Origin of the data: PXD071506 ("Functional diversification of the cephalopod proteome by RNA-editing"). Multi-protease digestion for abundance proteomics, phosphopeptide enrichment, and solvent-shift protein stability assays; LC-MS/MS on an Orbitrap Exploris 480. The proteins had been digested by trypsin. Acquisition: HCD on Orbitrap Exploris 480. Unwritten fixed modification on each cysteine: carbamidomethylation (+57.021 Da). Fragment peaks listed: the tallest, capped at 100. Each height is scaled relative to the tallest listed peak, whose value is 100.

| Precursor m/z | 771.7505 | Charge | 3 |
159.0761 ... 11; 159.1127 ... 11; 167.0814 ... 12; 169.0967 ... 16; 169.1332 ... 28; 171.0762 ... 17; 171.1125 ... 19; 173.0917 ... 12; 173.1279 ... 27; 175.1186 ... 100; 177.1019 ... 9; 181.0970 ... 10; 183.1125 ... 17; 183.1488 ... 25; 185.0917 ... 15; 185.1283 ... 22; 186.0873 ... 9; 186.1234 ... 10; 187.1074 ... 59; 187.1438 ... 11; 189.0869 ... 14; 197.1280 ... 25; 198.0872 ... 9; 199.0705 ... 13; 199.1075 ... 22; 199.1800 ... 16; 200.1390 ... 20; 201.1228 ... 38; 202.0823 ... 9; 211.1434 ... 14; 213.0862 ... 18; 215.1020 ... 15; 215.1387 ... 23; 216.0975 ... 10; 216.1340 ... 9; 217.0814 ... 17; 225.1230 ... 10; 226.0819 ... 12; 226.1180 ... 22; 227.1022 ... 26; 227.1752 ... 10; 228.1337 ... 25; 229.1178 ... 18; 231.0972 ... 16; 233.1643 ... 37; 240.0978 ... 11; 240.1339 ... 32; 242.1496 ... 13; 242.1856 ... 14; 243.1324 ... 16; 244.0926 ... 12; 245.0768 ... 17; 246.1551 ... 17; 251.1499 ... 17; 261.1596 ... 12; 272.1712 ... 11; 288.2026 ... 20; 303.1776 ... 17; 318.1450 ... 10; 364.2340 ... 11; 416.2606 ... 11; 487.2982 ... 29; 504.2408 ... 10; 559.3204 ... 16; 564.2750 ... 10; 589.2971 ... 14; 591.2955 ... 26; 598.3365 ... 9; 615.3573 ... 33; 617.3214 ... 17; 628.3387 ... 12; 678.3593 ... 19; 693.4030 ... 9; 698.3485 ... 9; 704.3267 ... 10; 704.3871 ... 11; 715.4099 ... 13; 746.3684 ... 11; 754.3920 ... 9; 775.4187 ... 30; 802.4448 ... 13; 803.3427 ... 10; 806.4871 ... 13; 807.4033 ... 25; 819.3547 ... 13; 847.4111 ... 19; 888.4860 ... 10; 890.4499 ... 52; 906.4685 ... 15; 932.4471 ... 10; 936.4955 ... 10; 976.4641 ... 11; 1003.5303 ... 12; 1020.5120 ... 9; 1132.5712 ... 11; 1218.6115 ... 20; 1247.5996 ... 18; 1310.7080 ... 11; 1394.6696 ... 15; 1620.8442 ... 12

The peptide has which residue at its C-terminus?
Residue: arginine (R).

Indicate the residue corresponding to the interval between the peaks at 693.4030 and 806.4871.
Gap 113.0841: leucine or isoleucine (L/I), residue mass 113.0841.

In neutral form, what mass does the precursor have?
2312.230 Da, from (m/z − 1.00728) × 3.

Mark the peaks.
y1 175.1186
y2 303.1776
y4 591.2955
y5 704.3871
y6 775.4187
y7 890.4499
y8 1003.5303
y9 1132.5712
y10 1247.5996
y11 1394.6696
y13 1620.8442
b2 202.0823
b6 693.4030
b7 806.4871
b11 1310.7080
LHI internal 364.2340

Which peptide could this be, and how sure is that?
NSKLHIIIFDEIDAICKQR (0.99)